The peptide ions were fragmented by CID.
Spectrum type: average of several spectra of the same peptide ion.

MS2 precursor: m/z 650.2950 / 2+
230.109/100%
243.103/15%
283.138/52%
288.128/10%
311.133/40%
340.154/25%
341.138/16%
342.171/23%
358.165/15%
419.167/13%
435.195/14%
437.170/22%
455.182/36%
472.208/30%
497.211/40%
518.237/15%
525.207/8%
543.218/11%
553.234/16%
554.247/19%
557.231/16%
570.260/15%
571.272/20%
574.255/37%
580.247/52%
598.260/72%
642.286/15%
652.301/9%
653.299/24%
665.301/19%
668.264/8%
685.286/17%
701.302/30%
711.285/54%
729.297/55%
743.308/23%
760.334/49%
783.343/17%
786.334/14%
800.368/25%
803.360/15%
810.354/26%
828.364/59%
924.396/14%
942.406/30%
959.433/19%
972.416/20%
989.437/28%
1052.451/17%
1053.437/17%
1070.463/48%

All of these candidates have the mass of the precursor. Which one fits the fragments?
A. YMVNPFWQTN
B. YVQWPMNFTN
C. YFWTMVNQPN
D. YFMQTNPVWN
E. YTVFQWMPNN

C

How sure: very high
Fragment matches:
230.109: y2
358.165: y3
472.208: y4
571.272: y5
803.360: y7
989.437: y8
311.133: b2
497.211: b3
598.260: b4
729.297: b5
828.364: b6
942.406: b7
1070.463: b8
340.154: y3-18
341.138: y3-17
455.182: y4-17
554.247: y5-17
685.286: y6-17
786.334: y7-17
972.416: y8-17
580.247: b4-18
711.285: b5-18
810.354: b6-18
924.396: b7-18
1052.451: b8-18
1053.437: b8-17
283.138: a2
570.260: a4
701.302: a5
800.368: a6
243.103: NQ internal
288.128: WT internal
342.171: VNQ internal
419.167: WTM internal
435.195: FWT internal
518.237: WTMV internal